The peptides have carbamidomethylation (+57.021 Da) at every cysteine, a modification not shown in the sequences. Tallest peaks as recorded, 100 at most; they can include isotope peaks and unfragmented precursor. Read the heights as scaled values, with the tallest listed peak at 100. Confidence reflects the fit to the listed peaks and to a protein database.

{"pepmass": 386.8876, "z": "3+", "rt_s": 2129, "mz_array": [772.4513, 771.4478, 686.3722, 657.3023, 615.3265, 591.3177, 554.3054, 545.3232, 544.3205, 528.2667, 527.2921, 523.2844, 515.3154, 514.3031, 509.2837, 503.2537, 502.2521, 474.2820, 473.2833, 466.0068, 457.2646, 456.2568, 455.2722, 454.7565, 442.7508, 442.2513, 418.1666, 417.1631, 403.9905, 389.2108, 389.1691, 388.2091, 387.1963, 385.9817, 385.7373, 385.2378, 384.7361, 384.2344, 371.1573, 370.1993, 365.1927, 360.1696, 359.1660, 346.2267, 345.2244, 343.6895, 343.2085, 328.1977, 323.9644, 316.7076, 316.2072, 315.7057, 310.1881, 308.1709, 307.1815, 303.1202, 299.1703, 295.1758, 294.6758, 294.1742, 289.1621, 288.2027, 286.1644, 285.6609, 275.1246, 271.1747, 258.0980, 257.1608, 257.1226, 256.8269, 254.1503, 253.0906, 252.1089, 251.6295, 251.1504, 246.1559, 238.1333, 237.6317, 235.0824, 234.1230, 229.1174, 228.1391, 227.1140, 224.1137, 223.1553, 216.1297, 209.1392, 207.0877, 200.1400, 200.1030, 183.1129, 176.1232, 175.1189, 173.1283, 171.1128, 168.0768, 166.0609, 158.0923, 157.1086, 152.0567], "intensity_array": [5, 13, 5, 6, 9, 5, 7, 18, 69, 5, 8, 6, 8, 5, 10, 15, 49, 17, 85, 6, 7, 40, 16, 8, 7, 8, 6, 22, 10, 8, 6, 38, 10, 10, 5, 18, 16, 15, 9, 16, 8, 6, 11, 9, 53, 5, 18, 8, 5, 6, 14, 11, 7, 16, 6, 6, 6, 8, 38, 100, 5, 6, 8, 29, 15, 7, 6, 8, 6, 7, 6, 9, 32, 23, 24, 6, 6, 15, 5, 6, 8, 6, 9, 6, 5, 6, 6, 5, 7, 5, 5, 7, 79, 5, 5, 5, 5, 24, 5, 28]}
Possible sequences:
* LHHNIAQGIR, probability 0.99
Modifications: none; Precursor error: -0.7 ppm; Cleavages seen: 9 of 9; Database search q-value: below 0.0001; Protein: Non-ribosomal peptide synthase (SPO0849, Q5LV53); Protein positions: 1703-1712; Protein's organism: Ruegeria pomeroyi; Order taken from the database: none
Interpreted peaks:
157.1086  y1-18
158.0923  y1-17
171.1128  internal GI
175.1189  y1
176.1232  y1 isotope
200.1030  internal AQ
223.1553  a2
224.1137  internal HN-28
251.1504  b2
251.6295  b4^2+
252.1089  internal HN
257.1226  internal AQG
271.1747  y2-17
275.1246  internal HH
288.2027  y2
299.1703  internal NIA
308.1709  b5^2+
328.1977  y3-17
343.6895  b6^2+
345.2244  y3
346.2267  y3 isotope
365.1927  internal HNI
370.1993  b3-18
389.1691  internal HHN
454.7565  y8^2+
455.2722  y4-18
456.2568  y4-17
457.2646  y4-17 isotope
473.2833  y4
474.2820  y4 isotope
502.2521  b4
503.2537  b4 isotope
523.2844  y9^2+
527.2921  y5-17
544.3205  y5
545.3232  y5 isotope
686.3722  b6
771.4478  y7
772.4513  y7 isotope

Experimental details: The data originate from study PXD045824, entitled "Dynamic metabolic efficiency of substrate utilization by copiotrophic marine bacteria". The study's record names Alteromonas macleodii and Ruegeria pomeroyi DSS-3. Sample conditions: strain: DSS-3; material: cells; medium: glucose + acetate. The peptides come from proteins digested with trypsin. Data were collected on Orbitrap Fusion.